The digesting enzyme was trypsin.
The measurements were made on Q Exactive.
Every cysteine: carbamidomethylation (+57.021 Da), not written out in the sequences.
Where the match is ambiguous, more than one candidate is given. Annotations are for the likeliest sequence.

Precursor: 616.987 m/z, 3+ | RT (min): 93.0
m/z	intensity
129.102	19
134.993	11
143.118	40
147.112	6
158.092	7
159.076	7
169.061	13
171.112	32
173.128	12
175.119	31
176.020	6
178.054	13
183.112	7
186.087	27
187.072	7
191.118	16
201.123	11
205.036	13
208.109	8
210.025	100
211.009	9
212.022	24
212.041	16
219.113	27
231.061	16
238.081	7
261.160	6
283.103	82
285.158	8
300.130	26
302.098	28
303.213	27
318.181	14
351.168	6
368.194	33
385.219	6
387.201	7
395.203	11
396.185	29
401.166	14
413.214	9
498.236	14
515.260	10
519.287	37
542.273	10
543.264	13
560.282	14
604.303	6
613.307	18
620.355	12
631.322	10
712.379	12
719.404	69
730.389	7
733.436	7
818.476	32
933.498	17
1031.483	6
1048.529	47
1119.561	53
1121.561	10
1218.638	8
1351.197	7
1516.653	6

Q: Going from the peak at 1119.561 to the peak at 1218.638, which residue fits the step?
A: The peaks are 99.077 apart, matching valine (V) with residue mass 99.068.

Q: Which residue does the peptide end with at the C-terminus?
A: Arginine [R].

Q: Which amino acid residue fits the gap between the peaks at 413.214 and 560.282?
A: The interval measures 147.068 and matches phenylalanine (F), residue mass 147.068.

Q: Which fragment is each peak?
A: {"175.119": "y1", "303.213": "y2", "519.287": "y4", "719.404": "y6", "818.476": "y7", "933.498": "y8", "1048.529": "y9", "1119.561": "y10", "1218.638": "y11", "186.087": "b2", "300.130": "b3", "413.214": "b4", "560.282": "b5", "631.322": "b6", "730.389": "b7", "1031.483": "b10", "169.061": "b2-NH3", "283.103": "b3-NH3", "395.203": "b4-H2O", "396.185": "b4-NH3", "542.273": "b5-H2O", "543.264": "b5-NH3", "613.307": "b6-H2O", "712.379": "b7-H2O", "158.092": "a2", "385.219": "a4", "143.118": "internal-AV-CO", "159.076": "internal-AN(deam)-CO", "171.112": "internal-AV", "173.128": "internal-VT-CO", "183.112": "internal-VT-H2O", "187.072": "internal-AN(deam)", "191.118": "internal-FA-CO", "201.123": "internal-VT", "219.113": "internal-FA", "231.061": "internal-N(deam)D", "261.160": "internal-LF", "285.158": "internal-GNL", "302.098": "internal-AN(deam)D", "318.181": "internal-FAV", "401.166": "internal-VAN(deam)D"}

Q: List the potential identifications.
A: QGNLFAVAN(deam)DVTVSEKR
P(correct): 99%
Other contenders: none

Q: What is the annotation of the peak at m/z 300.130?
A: The identity of the m/z 300.130 peak is b3: the first 3 residues (QGN), charge 1+.

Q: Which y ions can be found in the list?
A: y1, y2, y4, y6, y7, y8, y9, y10 and y11.

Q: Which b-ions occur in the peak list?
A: b2, b3, b4, b5, b6, b7 and b10.